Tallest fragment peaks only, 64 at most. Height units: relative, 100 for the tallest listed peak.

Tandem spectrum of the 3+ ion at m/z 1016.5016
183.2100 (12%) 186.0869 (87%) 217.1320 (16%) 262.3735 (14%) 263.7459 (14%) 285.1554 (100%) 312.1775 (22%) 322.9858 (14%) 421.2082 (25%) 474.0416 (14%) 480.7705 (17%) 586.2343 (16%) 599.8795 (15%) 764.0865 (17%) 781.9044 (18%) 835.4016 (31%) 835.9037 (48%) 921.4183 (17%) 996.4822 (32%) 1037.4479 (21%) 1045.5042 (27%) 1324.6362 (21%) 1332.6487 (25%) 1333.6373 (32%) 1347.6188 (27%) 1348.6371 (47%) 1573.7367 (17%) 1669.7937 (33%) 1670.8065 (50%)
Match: ANVVPVYGTGPPPEPPQPTIDYYGPEHR (prob. 90%)
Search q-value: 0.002
Protein's organism: Chaetomium thermophilum
Neutral mass: 3046.483 Da
Specificity: one end was not made by the enzyme
Order not fixed by the main ion series: A1-N2, P5-G10, P11-E14, P15-D21, Y22-E26, H27-R28
Matched peaks:
m/z 186.0869: b2
m/z 285.1554: b3
m/z 312.1775: y2
m/z 421.2082: VYGT internal
m/z 835.4016: y14++
m/z 835.9037: y14++ isotope
m/z 921.4183: y7
m/z 1045.5042: y18++
m/z 1332.6487: y24++
m/z 1669.7937: y14
m/z 1670.8065: y14 isotope

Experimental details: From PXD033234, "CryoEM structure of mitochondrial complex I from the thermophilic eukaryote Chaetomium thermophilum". The sample was obtained from Thermochaetoides thermophila. Mitochondrial complex I was purified from the thermophilic fungus Chaetomium thermophilum for a cryo-EM structure study. A single proteomic run checks the protein composition of the purified complex. The sample: material: purified mitochondrial complex I. Cleaved with trypsin. Instrument = Orbitrap Fusion Lumos; fragmentation = HCD.